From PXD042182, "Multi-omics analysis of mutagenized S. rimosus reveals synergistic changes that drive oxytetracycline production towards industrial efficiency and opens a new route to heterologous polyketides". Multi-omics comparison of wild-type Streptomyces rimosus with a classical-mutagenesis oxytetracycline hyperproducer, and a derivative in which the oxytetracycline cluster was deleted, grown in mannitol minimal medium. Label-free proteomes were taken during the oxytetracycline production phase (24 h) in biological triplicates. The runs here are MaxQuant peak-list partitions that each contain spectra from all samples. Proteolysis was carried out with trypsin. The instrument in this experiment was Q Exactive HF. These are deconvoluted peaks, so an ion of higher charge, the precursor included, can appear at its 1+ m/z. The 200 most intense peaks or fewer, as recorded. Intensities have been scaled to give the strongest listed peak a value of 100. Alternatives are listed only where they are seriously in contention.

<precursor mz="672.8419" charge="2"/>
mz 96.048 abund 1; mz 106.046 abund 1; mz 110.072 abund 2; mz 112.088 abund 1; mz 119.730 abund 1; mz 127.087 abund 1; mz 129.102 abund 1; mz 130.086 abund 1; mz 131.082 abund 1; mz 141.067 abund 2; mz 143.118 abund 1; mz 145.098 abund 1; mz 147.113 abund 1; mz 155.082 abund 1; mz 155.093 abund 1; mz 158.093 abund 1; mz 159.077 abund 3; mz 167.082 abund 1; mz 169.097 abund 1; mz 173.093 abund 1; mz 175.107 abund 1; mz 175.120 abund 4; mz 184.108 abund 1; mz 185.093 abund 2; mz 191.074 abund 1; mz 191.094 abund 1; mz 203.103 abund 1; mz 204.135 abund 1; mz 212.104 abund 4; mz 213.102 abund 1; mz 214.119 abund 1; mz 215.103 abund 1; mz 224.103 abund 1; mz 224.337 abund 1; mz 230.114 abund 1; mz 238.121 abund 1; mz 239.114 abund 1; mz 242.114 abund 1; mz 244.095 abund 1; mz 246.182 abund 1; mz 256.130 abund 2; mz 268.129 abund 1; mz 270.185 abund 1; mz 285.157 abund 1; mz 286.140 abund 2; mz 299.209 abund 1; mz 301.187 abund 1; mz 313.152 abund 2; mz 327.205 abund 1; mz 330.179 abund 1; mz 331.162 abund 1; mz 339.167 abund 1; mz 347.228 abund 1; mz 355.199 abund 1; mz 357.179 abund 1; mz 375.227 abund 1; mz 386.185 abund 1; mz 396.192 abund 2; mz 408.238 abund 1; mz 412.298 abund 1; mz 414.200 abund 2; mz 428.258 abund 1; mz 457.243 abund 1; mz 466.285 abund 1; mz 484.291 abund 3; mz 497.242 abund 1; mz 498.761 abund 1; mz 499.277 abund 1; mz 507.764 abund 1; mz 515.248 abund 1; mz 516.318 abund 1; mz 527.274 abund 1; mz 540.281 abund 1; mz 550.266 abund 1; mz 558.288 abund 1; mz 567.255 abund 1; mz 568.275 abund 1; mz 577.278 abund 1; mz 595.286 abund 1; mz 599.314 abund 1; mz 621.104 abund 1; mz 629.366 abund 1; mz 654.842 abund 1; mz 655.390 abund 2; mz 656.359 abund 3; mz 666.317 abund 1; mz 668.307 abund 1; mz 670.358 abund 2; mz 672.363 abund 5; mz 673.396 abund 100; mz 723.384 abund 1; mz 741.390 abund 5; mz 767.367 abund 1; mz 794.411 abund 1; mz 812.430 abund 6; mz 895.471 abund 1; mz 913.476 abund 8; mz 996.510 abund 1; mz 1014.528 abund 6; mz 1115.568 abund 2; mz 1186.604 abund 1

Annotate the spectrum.
147.113 y1 | 246.182 y2 | 347.228 y3 | 484.291 y4 | 599.314 y5 | 670.358 y6 | 741.390 y7 | 812.430 y8 | 913.476 y9 | 457.243 y9 2+ | 1014.528 y10 | 507.764 y10 2+ | 1115.568 y11 | 558.288 y11 2+ | 1186.604 y12 | 159.077 b2 | 230.114 b3 | 331.162 b4 | 129.102 y1-H2O | 130.086 y1-NH3 | 466.285 y4-H2O | 723.384 y7-H2O | 794.411 y8-H2O | 895.471 y9-H2O | 996.510 y10-H2O | 498.761 y10-H2O 2+ | 141.067 b2-H2O | 212.104 b3-H2O | 313.152 b4-H2O | 414.200 b5-H2O | 515.248 b6-H2O | 131.082 a2 | 145.098 internal TA-CO | 155.082 internal TA-H2O | 173.093 internal TA | 175.107 internal TT-CO | 185.093 internal TT-H2O | 203.103 internal TT | 214.119 internal AAA | 239.114 internal HT | 110.072 imm H

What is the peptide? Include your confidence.
GTATTTAAADHTVK (0.99)

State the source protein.
Phospholipase D (pld2, A0ABY3Z8A2), residues 105 to 118.

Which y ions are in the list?
y1, y2, y3, y4, y5, y6, y7, y8, y9, y10, y11 and y12.